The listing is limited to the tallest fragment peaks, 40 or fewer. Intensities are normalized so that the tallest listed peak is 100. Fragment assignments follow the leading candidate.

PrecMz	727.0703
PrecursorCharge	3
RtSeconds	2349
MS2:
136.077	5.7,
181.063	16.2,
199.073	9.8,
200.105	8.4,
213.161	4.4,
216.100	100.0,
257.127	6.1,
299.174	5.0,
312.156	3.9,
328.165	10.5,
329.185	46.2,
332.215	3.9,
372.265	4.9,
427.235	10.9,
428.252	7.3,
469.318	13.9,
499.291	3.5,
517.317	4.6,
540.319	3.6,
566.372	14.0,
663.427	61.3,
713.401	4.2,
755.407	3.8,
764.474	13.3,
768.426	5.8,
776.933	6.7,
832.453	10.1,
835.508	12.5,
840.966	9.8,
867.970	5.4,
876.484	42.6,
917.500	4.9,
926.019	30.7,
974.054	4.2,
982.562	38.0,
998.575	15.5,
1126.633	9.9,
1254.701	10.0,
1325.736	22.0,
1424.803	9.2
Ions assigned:
372.265 y3 +PKK
469.318 y4 +P
566.372 y5 +P
663.427 y6 +P
332.215 y6(2+)
764.474 y7 +T
835.508 y8 +A
998.575 y9 +Y
1126.633 y10 +Q
1254.701 y11 +Q
1325.736 y12 +A
1424.803 y13 +V
776.933 y14(2+) +Q
840.966 y15(2+) +Q
876.484 y16(2+) +A
926.019 y17(2+) +V
982.562 y18(2+) +L
216.100 b2 +SQ
329.185 b3 +L
428.252 b4 +V
499.291 b5 +A
755.407 b7 +QQ
768.426 y14-NH3(2+)
832.453 y15-NH3(2+)
867.970 y16-NH3(2+)
917.500 y17-NH3(2+)
974.054 y18-NH3(2+)
199.073 b2-NH3
312.156 b3-NH3
200.105 AQ internal
213.161 LV internal
257.127 QQ internal
299.174 VAQ internal
328.165 AQQ internal
427.235 VAQQ internal
517.317 PPPPK internal
136.077 Imm-Y
Possible sequences:
- SQLVAQQVAQQYATPPPPKK (99%)
PTMs: none
Mass error: +4.3 ppm
Share of listed intensity explained: 96%
Precursor neutral mass: 2178.189 Da
Residues whose order the peaks leave open: S1-Q2, P18-K20

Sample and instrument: Species: Homo sapiens. The fragments were produced by HCD.